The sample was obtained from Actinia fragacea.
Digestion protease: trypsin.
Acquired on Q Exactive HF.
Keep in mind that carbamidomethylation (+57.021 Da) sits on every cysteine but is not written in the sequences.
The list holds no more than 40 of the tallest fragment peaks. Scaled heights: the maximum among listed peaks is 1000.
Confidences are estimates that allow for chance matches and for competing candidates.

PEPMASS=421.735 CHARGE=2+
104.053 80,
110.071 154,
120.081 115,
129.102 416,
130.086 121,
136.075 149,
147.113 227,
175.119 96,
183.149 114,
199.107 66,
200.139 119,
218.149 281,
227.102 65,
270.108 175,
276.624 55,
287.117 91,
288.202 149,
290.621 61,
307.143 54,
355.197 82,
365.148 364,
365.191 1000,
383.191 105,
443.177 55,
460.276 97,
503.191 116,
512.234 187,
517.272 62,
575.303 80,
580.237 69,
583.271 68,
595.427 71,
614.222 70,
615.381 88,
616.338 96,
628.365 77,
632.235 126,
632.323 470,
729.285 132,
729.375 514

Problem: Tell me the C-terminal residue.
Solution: K (lysine).

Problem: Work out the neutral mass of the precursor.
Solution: Neutral mass: 841.455 Da; formula: (m/z − 1.00728) × 2.

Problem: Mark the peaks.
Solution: 129.102 [y(1)-H2O], 130.086 [y(1)-NH3], 147.113 [y(1)], 183.149 [a(2)], 200.139 [y(2)-H2O], 218.149 [y(2)], 270.108 [internal PGD], 355.197 [a(4)], 365.191 [y(7)(2+)], 383.191 [b(4)], 460.276 [y(4)], 512.234 [internal PGDLE], 575.303 [y(5)], 583.271 [internal PGDLEA], 632.323 [y(6)], 729.375 [y(7)]

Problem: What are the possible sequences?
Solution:
1. IPGDLEAK (99%)

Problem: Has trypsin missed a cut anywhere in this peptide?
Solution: Missed cleavages: none.

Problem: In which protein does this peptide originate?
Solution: Uncharacterized protein LOC116302668 (LOC116302668, A0A6P8IM20, Actinia tenebrosa), residues 47 to 54.

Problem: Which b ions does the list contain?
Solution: b4.